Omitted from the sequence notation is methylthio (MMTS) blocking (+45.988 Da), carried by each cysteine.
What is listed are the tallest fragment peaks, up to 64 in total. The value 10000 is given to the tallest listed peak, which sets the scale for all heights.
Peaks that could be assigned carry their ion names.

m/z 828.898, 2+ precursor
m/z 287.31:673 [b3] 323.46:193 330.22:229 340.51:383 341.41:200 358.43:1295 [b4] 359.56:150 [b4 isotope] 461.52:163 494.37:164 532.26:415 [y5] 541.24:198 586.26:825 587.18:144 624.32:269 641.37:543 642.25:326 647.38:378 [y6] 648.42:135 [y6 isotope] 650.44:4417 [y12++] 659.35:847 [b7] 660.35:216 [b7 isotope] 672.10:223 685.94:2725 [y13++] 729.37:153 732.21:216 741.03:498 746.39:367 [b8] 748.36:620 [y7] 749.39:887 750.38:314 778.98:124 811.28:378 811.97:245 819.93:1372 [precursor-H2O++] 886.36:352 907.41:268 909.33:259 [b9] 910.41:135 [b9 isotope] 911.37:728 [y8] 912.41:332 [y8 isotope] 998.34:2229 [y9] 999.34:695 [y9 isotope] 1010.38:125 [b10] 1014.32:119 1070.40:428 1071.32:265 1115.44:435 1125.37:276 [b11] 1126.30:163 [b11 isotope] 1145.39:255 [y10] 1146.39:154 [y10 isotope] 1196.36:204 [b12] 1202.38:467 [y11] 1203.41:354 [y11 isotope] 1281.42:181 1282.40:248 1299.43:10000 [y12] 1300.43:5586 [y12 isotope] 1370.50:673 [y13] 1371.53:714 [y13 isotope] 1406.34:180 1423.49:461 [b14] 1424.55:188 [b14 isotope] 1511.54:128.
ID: TGQAPGFSYTDANISK (confident, 99%)
Molecular formula: C72H109N19O26
Theoretical neutral mass: 1655.7791 Da
Backbone bonds with an ion: 11 of 15
From protein: Cytochrome c domain-containing protein (BEMITA_LOCUS5035, A0A9P0EZR9)
Taxon: Bemisia tabaci
Measured neutral mass: 1655.781 Da
Stretches of unproven order: T1-Q3, N13-I14, S15-K16

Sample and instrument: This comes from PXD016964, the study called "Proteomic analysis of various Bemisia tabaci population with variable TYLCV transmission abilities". Biological source: Bemisia tabaci. The sample: material: whole adult insects; medium: cotton seedlings. Proteins were proteolysed with trypsin. The spectra were recorded on LTQ Orbitrap Velos. MS2 resolution: low (0.5 m/z tolerance).